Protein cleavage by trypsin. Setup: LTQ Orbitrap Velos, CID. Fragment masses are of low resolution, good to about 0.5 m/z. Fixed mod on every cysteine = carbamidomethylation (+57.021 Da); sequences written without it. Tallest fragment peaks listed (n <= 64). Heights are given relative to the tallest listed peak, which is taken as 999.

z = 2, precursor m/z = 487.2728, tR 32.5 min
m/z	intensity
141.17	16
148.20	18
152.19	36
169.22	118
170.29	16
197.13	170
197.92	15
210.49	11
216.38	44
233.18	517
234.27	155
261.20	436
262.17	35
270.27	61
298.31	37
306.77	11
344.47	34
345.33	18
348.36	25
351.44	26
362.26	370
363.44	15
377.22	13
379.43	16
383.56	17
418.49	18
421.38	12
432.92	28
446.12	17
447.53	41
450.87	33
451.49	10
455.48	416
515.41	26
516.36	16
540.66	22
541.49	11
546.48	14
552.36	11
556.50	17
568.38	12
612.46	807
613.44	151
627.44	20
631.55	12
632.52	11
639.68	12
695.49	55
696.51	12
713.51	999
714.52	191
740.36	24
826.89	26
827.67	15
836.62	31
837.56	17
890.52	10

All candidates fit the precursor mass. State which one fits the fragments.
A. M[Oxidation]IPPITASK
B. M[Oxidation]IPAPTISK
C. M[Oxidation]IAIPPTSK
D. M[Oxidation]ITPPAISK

M[Oxidation]ITPPAISK, labeled D. Matches among the b and y ions: 8 for A, 7 for B, 8 for C and 12 for D.

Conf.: 99%
Peak annotations:
mz,ion
515.41,y5
612.46,y6
713.51,y7
261.20,b2
362.26,b3
740.36,b7
695.49,y7-H2O
348.36,y7-H2O²⁺
233.18,a2
363.44,b3 13C
613.44,y6 13C
714.52,y7 13C